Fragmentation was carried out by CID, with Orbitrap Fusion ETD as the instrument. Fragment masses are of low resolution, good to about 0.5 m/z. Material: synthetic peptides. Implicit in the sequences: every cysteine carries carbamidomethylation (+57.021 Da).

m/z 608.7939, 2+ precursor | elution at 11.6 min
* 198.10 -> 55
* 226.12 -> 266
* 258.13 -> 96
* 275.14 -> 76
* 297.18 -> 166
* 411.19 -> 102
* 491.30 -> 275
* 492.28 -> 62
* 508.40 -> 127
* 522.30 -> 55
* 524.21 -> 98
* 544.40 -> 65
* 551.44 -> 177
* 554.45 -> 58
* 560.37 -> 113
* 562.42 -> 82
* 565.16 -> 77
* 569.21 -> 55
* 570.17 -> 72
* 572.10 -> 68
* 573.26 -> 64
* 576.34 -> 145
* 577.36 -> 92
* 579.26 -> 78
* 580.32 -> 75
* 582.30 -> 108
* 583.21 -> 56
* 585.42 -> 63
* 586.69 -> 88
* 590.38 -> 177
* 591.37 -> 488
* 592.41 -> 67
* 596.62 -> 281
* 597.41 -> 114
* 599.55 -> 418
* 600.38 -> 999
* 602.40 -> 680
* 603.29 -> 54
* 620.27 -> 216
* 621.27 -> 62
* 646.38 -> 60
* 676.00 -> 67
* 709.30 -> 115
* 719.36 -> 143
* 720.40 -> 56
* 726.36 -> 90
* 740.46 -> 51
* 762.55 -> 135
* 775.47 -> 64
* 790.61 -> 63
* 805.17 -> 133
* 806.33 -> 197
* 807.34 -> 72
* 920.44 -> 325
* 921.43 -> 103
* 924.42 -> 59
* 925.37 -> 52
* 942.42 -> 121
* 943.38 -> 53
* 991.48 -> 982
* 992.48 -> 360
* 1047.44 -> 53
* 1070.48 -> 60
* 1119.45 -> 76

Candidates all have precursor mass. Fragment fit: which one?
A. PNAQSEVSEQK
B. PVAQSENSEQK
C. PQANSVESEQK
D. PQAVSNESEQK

(C)
Matched b and y fragment ions: 11 for A, 8 for B, 16 for C and 14 for D.

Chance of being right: 99%
Peak assignments:
y9: 991.48
prec-H2O++: 599.55
y9 13C: 992.48
y8: 920.44
y4: 491.30
b2: 226.12
y5: 620.27
y7: 806.33
y10-H2O++: 551.44
b3: 297.18
y6: 719.36
b9: 942.42
b7-NH3: 709.30
y10++: 560.37
y8 13C: 921.43
b4: 411.19
y2-NH3: 258.13
b7: 726.36
b6-H2O: 579.26
y2: 275.14
y10: 1119.45
y7 13C: 807.34
y4 13C: 492.28
y5 13C: 621.27
b10: 1070.48
b9-H2O: 924.42
y6 13C: 720.40
a2: 198.10
b9 13C: 943.38